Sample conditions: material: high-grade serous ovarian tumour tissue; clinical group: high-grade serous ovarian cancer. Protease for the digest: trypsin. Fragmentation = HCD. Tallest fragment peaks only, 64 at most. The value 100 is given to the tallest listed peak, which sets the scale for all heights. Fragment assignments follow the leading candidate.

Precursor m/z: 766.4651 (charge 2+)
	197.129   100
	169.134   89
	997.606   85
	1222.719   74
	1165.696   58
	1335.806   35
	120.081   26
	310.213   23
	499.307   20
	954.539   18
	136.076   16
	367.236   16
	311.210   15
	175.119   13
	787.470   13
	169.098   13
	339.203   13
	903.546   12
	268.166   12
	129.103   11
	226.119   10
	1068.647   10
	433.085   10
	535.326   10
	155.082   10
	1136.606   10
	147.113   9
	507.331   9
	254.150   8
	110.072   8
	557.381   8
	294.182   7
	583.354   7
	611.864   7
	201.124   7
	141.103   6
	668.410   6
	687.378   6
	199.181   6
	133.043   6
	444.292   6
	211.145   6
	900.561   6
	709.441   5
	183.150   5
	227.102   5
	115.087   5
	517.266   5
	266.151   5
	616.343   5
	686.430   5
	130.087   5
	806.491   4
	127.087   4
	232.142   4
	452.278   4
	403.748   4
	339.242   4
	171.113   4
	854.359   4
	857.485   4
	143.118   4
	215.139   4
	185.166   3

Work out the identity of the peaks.
175.119: y1
444.292: y4
557.381: y5
686.430: y6
787.470: y7
900.561: y8
997.606: y9
499.307: y9^2+
1068.647: y10
1165.696: y11
583.354: y11^2+
1222.719: y12
611.864: y12^2+
1335.806: y13
668.410: y13^2+
197.129: b2
310.213: b3
367.236: b4
535.326: b6
169.134: a2
339.242: a4
507.331: a6
127.087: internal-GP-CO
141.103: internal-PA-CO
143.118: internal-LG-CO
155.082: internal-GP
169.098: internal-PA
171.113: internal-LG
183.150: internal-PL-CO
211.145: internal-PL
215.139: internal-LT
226.119: internal-GPA
266.151: internal-PAP
268.166: internal-LGP
339.203: internal-LGPA

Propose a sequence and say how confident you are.
  PVLGPAPLTELGLVR (confident, 99%)

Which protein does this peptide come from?
Stromelysin-3 (MMP11, P24347), residues 370 to 384.

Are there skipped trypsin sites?
None.

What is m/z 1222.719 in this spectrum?
You are looking at y12 at m/z 1222.719, which corresponds to the last 12 residues (GPAPLTELGLVR), charge 1+.